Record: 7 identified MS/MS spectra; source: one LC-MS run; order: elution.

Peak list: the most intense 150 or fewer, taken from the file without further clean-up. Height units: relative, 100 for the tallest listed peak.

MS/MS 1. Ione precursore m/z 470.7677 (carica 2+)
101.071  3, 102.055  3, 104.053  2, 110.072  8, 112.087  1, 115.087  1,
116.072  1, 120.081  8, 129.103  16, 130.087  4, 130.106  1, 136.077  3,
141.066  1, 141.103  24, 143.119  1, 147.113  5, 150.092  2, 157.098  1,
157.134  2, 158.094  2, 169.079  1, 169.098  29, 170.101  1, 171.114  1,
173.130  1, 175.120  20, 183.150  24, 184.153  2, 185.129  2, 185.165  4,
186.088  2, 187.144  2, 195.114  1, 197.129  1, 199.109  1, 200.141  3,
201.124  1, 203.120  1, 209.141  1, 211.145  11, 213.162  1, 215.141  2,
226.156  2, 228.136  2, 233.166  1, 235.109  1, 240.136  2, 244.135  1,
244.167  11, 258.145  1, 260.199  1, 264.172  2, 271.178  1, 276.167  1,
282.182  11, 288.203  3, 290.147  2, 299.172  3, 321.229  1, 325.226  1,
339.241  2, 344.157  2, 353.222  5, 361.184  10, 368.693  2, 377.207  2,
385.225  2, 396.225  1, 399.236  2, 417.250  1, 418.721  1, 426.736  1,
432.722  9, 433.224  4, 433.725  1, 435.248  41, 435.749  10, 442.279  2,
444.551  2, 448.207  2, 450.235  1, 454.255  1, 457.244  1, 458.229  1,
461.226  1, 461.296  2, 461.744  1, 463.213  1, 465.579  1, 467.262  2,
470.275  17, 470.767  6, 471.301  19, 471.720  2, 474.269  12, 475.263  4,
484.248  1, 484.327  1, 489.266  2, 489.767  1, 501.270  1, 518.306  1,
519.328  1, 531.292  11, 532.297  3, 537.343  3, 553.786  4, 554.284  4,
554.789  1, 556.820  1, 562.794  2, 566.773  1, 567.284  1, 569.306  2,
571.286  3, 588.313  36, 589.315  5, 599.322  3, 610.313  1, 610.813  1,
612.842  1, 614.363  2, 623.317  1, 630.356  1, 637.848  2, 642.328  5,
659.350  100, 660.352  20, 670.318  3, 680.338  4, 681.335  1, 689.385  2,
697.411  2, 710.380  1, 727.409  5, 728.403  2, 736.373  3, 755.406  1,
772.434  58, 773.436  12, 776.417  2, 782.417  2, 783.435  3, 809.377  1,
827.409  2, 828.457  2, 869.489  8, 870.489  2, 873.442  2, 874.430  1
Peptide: APIANIADR (0.99)
Molecular formula: C40H69N13O13 | Precursor mass error: +7.5 ppm | Matched intensity: 63% | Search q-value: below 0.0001 | Taxon: Nitratidesulfovibrio vulgaris
Ions assigned:
659.350 → y6
772.434 → y7
435.248 → y8²⁺
588.313 → y5
169.098 → b2
183.150 → PI-CO internal
141.103 → a2
175.120 → y1
660.352 → y6 M+1
773.436 → y7 M+1
474.269 → y4
211.145 → PI internal
282.182 → b3
361.184 → y3
435.749 → y8²⁺ M+1
869.489 → y8
470.767 → precursor²⁺
589.315 → y5 M+1
642.328 → y6-NH3
353.222 → b4
571.286 → y5-NH3
299.172 → IAN internal
200.141 → NI-CO internal
158.094 → y1-NH3
870.489 → y8 M+1
157.134 → IA-CO internal
344.157 → y3-NH3
185.129 → IA internal
290.147 → y2
184.153 → PI-CO internal M+1
467.262 → b5
264.172 → b3-H2O
186.088 → AN internal
228.136 → NI internal
396.225 → PIAN internal
457.244 → y4-NH3
112.087 → R-NH3 immonium
426.736 → y8-NH3²⁺
755.406 → y7-NH3
325.226 → a4
170.101 → b2 M+1
450.235 → b5-NH3

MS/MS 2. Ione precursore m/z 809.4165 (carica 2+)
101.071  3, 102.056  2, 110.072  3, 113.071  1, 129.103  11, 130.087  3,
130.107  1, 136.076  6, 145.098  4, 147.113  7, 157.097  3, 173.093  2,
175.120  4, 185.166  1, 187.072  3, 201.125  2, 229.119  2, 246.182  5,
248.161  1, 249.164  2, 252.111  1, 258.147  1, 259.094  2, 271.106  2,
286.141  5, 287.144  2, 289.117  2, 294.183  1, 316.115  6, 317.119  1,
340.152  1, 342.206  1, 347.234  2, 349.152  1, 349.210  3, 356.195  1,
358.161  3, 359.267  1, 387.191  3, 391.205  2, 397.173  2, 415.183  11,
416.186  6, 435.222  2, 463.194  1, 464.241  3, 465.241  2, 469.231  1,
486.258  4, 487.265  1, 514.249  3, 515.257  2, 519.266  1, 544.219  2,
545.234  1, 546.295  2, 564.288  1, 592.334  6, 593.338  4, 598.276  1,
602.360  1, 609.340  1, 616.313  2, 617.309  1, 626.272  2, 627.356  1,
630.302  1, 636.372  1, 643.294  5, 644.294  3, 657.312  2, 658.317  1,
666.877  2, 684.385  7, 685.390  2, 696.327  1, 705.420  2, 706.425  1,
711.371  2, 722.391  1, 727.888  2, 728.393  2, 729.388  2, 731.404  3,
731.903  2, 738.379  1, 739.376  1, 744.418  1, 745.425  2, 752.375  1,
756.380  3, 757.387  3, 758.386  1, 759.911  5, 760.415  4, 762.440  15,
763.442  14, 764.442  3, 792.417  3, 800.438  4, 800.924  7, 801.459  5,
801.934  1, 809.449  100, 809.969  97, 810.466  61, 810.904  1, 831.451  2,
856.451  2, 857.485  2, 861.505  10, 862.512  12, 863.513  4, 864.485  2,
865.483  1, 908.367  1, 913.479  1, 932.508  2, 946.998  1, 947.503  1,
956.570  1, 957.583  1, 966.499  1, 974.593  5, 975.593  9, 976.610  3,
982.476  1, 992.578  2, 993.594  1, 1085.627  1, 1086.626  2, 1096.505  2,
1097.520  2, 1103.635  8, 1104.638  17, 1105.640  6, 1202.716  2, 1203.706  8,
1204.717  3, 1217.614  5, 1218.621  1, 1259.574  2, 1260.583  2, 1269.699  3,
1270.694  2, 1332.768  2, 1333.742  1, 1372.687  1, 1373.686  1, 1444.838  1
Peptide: YGQNYKDINYIVK (0.90)
Molecular formula: C75H112N18O22 | Precursor mass error: -0.9 ppm | Matched intensity: 9% | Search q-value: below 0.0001 | Taxon: Methanococcus maripaludis
Ions assigned:
129.103 → y1-H2O
147.113 → y1
136.076 → Y immonium
246.182 → y2
130.087 → y1-NH3
1269.699 → y10
101.071 → Q immonium
1096.505 → b9
992.578 → y8
728.393 → y12²⁺ M+1
864.485 → y7
1260.583 → b10 M+1
1259.574 → b10
727.888 → y12²⁺
1270.694 → y10 M+1
865.483 → y7 M+1
349.152 → b3
130.107 → y1-H2O M+1
359.267 → y3
636.372 → y5
463.194 → b4
Likely co-fragmented peptide: VGEEVEIVGIKDTTK (2+, m/z 808.95): b2 157.097, y2 248.161, b3 286.141, y3 349.210, b4 415.183, y5 592.334, b6 643.294, y6 705.420, b7 756.380, y7 762.440, y8 861.505, y9 974.593, y10 1103.635

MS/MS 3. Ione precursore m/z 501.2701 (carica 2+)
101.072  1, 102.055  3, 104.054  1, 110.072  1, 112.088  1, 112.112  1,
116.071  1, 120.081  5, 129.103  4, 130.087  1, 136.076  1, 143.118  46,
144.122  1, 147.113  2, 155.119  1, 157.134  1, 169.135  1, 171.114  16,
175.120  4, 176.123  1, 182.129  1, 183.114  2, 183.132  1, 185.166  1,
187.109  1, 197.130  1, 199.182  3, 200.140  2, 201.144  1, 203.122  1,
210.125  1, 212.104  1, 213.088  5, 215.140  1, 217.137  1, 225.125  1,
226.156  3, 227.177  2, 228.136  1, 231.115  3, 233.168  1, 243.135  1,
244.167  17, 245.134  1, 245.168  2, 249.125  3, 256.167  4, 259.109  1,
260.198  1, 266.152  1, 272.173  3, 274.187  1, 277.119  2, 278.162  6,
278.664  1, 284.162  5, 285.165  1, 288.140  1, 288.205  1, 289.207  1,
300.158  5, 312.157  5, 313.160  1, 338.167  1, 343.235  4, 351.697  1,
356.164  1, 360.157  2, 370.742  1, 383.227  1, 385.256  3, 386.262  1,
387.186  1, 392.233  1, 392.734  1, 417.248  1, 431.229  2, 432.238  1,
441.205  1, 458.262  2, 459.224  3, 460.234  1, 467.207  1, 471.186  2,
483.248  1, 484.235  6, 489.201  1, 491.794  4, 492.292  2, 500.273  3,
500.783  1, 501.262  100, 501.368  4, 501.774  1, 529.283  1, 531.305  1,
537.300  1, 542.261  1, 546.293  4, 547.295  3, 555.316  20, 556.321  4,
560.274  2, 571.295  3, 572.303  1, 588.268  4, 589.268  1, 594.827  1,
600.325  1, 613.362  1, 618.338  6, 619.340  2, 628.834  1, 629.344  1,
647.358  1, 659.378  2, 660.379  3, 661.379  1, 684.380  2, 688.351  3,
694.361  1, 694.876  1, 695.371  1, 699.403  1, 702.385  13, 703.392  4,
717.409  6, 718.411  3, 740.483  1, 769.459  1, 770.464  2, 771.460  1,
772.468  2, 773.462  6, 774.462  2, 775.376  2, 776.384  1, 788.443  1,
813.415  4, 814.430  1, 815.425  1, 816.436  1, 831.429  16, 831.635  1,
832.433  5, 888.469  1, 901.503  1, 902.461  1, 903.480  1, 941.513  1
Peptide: GIEFPDVPK (0.99)
Molecular formula: C47H72N10O14 | Precursor mass error: +2.7 ppm | Matched intensity: 44% | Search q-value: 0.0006 | Taxon: Methanococcus maripaludis
Ions assigned:
143.118 → a2
555.316 → y5
244.167 → y2
831.429 → y7
171.114 → b2
702.385 → y6
278.162 → y5²⁺
312.157 → PDV internal
832.433 → y7 M+1
300.158 → b3
213.088 → PD internal
120.081 → F immonium
129.103 → y1-H2O
813.415 → y7-H2O
343.235 → y3
556.321 → y5 M+1
703.392 → y6 M+1
249.125 → EF-CO internal
459.224 → FPDV internal
102.055 → E immonium
226.156 → y2-H2O
684.380 → y6-H2O
147.113 → y1
360.157 → FPD internal
277.119 → EF internal
458.262 → y4
245.168 → y2 M+1
144.122 → a2 M+1
197.130 → VP internal
259.109 → EF-H2O internal
278.664 → y5²⁺ M+1
489.201 → EFPD internal
215.140 → IE-CO internal
351.697 → y6²⁺
243.135 → IE internal
313.160 → PDV internal M+1
537.300 → y5-H2O
169.135 → VP-CO internal
225.125 → IE-H2O internal
130.087 → y1-NH3

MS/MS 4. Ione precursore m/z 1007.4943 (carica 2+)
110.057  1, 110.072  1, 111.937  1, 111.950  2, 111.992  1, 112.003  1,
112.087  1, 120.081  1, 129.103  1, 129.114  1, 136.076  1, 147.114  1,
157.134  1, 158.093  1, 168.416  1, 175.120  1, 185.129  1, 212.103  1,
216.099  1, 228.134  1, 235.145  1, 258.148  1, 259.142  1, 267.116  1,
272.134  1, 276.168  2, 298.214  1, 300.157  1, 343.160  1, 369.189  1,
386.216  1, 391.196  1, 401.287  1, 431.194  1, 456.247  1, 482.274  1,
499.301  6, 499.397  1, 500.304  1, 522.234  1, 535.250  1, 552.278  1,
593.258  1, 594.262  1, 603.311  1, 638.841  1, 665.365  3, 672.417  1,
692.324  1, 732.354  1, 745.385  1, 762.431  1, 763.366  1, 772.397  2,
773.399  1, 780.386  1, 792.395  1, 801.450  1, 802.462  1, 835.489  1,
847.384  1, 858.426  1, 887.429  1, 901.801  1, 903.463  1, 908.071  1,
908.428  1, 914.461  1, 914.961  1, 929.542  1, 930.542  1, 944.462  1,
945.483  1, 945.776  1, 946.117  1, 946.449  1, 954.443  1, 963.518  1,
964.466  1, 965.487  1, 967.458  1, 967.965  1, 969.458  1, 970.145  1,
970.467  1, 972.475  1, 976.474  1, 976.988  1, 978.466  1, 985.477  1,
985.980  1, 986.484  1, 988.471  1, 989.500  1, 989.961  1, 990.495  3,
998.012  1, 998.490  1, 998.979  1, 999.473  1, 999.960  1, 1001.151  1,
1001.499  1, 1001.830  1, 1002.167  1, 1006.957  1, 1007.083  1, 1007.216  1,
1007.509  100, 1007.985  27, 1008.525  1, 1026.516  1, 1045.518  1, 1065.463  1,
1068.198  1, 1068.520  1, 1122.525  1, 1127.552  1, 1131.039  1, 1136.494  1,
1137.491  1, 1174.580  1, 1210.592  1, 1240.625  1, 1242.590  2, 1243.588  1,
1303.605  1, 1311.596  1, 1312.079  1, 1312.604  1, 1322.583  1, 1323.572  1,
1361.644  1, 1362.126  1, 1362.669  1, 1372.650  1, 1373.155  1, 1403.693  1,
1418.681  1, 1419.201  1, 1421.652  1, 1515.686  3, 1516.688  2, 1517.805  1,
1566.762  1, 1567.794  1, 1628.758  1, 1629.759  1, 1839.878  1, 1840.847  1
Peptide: GELMYYLRTDGTDIPNR (0.99)
Molecular formula: C87H136N24O29S | Precursor mass error: +5.7 ppm | Matched intensity: 15% | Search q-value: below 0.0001 | Taxon: Nitratidesulfovibrio vulgaris
Ions assigned:
499.301 → y4
1515.686 → b13
772.397 → y7
1242.590 → b10
1516.688 → b13 M+1
175.120 → y1
998.979 → precursor-NH3²⁺
914.461 → y15²⁺
998.490 → precursor-H2O²⁺
386.216 → y3
369.189 → y3-NH3
914.961 → y15²⁺ M+1
500.304 → y4 M+1
1243.588 → b10 M+1
999.473 → precursor-NH3²⁺ M+1
1628.758 → b14
988.471 → y9
300.157 → b3
773.399 → y7 M+1
1403.693 → y12-NH3
1629.759 → b14 M+1
136.076 → Y immonium
1127.552 → b9
1240.625 → y11-NH3
1026.516 → b8
887.429 → y8
1839.878 → b16
594.262 → b5
212.103 → PN internal
1566.762 → y13-NH3
431.194 → b4
272.134 → y2-NH3
158.093 → y1-NH3
129.114 → R immonium
792.395 → y13²⁺
112.087 → R-NH3 immonium
482.274 → y4-NH3
692.324 → b12-NH3²⁺

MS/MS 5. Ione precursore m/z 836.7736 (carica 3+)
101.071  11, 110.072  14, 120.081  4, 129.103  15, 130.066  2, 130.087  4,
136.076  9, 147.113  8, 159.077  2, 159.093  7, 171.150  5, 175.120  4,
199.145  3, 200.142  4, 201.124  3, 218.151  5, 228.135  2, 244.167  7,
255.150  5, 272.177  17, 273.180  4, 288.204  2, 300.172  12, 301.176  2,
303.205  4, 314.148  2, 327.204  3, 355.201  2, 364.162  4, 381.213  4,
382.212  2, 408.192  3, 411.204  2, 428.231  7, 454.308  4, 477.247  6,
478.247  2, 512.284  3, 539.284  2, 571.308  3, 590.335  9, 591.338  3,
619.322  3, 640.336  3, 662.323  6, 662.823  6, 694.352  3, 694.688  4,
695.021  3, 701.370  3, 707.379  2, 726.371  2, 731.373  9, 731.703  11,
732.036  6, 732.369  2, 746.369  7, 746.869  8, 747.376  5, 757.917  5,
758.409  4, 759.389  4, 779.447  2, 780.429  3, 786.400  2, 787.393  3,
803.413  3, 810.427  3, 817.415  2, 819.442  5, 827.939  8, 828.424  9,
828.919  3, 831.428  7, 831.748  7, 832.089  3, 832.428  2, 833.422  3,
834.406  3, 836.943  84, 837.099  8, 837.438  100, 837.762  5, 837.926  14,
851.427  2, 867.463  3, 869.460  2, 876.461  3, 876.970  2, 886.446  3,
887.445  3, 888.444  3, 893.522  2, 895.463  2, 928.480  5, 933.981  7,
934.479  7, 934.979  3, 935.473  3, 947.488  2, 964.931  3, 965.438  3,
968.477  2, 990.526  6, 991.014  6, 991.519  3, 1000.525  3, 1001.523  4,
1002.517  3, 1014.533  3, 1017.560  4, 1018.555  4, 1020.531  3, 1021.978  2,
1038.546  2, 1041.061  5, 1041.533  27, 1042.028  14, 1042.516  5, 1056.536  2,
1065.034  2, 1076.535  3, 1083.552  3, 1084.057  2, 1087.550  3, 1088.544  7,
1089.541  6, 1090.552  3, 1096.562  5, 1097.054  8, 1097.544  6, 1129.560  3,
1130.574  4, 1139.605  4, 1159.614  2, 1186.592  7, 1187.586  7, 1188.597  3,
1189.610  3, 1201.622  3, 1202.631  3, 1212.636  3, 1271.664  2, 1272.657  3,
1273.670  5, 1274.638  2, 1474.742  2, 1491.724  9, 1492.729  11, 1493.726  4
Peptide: WLQPEHLIPAHGDFNLTSAYAK (0.90)
Molecular formula: C117H170N30O32 | Precursor mass error: +15.6 ppm | Matched intensity: 32% | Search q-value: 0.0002 | Taxon: Methanococcus maripaludis
Ions assigned:
272.177 → a2
129.103 → y1-H2O
110.072 → H immonium
300.172 → b2
101.071 → Q immonium
1492.729 → y14 M+1
590.335 → PEHLI internal
1491.724 → y14
136.076 → Y immonium
147.113 → y1
746.869 → y14²⁺ M+1
746.369 → y14²⁺
1187.586 → y11 M+1
1186.592 → y11
159.093 → W immonium
428.231 → b3
662.823 → y12²⁺ M+1
477.247 → PEHL internal
662.323 → y12²⁺
1096.562 → y20-NH3²⁺
218.151 → y2
747.376 → y14²⁺ M+2
1493.726 → y14 M+2
120.081 → F immonium
1017.560 → b8
694.688 → y19³⁺ M+1
130.087 → y1-NH3
273.180 → a2 M+1
381.213 → y3
200.142 → y2-H2O
364.162 → PEH internal
1018.555 → b8 M+1
591.338 → PEHLI internal M+1
1014.533 → y9
1188.597 → y11 M+2
887.445 → b7-NH3
640.336 → y6
1000.525 → b8-NH3
888.444 → b7-NH3 M+1
694.352 → y19³⁺
695.021 → y19³⁺ M+2
201.124 → y2-NH3
1189.610 → y11 M+3
867.463 → y8
1129.560 → y10
539.284 → y5
411.204 → b3-NH3
478.247 → PEHL internal M+1
301.176 → b2 M+1

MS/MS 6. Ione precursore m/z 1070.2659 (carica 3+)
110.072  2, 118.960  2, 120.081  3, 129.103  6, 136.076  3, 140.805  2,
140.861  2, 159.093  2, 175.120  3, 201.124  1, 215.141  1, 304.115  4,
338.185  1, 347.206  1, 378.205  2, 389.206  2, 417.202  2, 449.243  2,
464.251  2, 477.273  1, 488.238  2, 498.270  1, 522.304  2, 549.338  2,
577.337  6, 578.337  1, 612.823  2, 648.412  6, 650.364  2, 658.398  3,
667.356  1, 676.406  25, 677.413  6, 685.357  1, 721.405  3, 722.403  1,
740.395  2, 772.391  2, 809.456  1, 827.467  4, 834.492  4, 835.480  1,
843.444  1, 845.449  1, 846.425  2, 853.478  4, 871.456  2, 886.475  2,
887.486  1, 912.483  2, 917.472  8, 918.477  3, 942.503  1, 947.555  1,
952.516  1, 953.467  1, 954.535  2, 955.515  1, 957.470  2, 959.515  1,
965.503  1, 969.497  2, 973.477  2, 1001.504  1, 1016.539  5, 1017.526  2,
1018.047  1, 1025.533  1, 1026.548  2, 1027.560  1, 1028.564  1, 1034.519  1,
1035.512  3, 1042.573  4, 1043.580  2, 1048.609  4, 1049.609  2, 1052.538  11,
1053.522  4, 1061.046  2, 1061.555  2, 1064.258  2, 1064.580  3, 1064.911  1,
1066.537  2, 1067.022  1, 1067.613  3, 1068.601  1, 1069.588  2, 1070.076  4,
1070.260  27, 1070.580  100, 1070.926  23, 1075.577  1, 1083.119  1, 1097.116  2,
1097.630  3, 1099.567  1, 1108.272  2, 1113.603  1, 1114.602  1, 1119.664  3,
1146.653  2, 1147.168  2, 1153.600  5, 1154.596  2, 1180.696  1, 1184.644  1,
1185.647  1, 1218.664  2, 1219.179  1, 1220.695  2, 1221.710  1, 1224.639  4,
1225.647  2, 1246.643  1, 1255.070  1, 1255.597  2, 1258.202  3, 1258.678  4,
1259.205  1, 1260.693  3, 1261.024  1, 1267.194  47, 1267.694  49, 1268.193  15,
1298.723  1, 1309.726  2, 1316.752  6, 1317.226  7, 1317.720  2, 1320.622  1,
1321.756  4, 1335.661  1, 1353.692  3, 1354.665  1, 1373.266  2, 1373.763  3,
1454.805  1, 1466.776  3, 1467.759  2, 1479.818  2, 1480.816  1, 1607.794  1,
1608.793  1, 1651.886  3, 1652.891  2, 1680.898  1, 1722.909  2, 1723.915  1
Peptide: KATYLVPGGGTKELLTILEAHVAQEIETAR (0.90)
Molecular formula: C143H238N38O45 | Precursor mass error: +8.0 ppm | Matched intensity: 43% | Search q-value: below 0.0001 | Taxon: Nitratidesulfovibrio vulgaris
Ions assigned:
1267.694 → y24²⁺ M+1
1267.194 → y24²⁺
1070.260 → precursor³⁺
676.406 → b6
1268.193 → y24²⁺ M+2
917.472 → y8
677.413 → b6 M+1
648.412 → a6
577.337 → b5
1153.600 → y10
1016.539 → y9
1224.639 → y11
1258.678 → y24-NH3²⁺
1353.692 → y12
1466.776 → y13
175.120 → y1
1373.763 → y26²⁺ M+1
658.398 → b6-H2O
918.477 → y8 M+1
136.076 → Y immonium
1146.653 → b22²⁺
1154.596 → y10 M+1
1097.116 → b21²⁺
1373.266 → y26²⁺
378.205 → TYL internal
110.072 → H immonium
449.243 → ATYL internal
464.251 → b4
549.338 → a5
1064.258 → precursor-H2O³⁺
612.823 → y11²⁺
1218.664 → y23²⁺
1225.647 → y11 M+1
1027.560 → y29³⁺
498.270 → PGGGTK internal
477.273 → TYLV internal
578.337 → b5 M+1
1680.898 → y15
347.206 → y3
1335.661 → y12-H2O
1454.805 → y27²⁺
215.141 → LT internal
Likely co-fragmented peptide: TSDIAGDGTTTATILAQAIYR (2+, m/z 1070.05): b3 304.115, y2 338.185, b4 417.202, b5 488.238, y4 522.304, y5 650.364, y6 721.405, y7 834.492, y10 1119.664, y12 1321.756, y14 1479.818, y17 1722.909

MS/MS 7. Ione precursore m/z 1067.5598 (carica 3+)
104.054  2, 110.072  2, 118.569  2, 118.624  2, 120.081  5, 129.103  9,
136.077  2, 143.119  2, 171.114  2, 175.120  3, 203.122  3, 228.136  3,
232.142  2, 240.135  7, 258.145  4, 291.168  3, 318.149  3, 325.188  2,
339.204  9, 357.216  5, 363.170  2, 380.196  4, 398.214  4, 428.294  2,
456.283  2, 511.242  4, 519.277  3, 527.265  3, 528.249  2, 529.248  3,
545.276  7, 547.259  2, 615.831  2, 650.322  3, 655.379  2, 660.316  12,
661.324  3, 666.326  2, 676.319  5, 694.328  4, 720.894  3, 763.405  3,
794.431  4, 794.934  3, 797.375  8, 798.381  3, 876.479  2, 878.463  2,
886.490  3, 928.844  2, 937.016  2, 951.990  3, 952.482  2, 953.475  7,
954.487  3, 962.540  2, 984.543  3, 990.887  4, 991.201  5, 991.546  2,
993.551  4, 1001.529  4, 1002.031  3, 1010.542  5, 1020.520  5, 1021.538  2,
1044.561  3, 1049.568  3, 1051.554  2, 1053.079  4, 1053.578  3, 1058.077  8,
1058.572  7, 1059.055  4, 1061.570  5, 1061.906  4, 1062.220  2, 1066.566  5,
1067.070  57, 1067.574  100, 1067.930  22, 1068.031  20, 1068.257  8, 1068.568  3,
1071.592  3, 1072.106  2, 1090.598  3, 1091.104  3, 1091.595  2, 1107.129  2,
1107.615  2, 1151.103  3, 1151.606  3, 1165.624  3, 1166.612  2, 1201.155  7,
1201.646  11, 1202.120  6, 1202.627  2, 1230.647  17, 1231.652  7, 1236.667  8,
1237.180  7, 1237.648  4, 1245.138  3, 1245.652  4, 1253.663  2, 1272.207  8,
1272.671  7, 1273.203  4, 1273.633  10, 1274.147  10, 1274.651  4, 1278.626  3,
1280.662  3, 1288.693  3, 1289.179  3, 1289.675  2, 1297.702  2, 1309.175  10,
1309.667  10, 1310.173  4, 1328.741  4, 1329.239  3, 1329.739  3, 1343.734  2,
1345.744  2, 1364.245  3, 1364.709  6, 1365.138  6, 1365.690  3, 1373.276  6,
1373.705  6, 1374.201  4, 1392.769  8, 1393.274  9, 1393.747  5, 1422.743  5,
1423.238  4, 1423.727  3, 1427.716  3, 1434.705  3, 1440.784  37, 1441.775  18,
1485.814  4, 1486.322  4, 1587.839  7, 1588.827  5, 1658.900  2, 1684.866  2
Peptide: GLSVVQAGSTGEIVFASGLFDVLGVHPMAEGR (0.99)
Molecular formula: C142H226N38O44S | Precursor mass error: +7.5 ppm | Matched intensity: 23% | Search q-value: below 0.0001 | Taxon: Nitratidesulfovibrio vulgaris
Ions assigned:
660.316 → y6
1309.175 → y26²⁺
1273.633 → y25²⁺
1309.667 → y26²⁺ M+1
339.204 → b4-H2O
1058.077 → y20²⁺
797.375 → y7
953.475 → y9
1058.572 → y20²⁺ M+1
240.135 → b3-H2O
1364.709 → y27-NH3²⁺
120.081 → F immonium
357.216 → b4
1061.570 → precursor-H2O³⁺
1422.743 → y28²⁺
258.145 → b3
1423.238 → y28²⁺ M+1
1001.529 → y19²⁺
1310.173 → y26²⁺ M+2
1061.906 → precursor-H2O³⁺ M+1
1151.606 → y22²⁺ M+1
951.990 → y18²⁺
1427.716 → y13
661.324 → y6 M+1
1245.138 → y24²⁺
1280.662 → y12
954.487 → y9 M+1
798.381 → y7 M+1
1002.031 → y19²⁺ M+1
1165.624 → y11
1151.103 → y22²⁺
1049.568 → y20-NH3²⁺
175.120 → y1
655.379 → b7
456.283 → b5
1684.866 → y16
363.170 → FASG internal
171.114 → b2
232.142 → y2
104.054 → M immonium
110.072 → H immonium
143.119 → a2
878.463 → y17²⁺

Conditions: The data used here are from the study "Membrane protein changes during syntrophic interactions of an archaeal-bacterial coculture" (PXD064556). The study's record names Nitratidesulfovibrio vulgaris str. Hildenborough and Methanococcus maripaludis S2. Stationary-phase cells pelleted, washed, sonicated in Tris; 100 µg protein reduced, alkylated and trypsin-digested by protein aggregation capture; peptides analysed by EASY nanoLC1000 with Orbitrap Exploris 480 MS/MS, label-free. The sample: material: whole cells; medium: CCMA medium, anaerobic, 37 °C; time: stationary phase. enzyme=trypsin. Measured on Orbitrap Exploris 480 (HCD).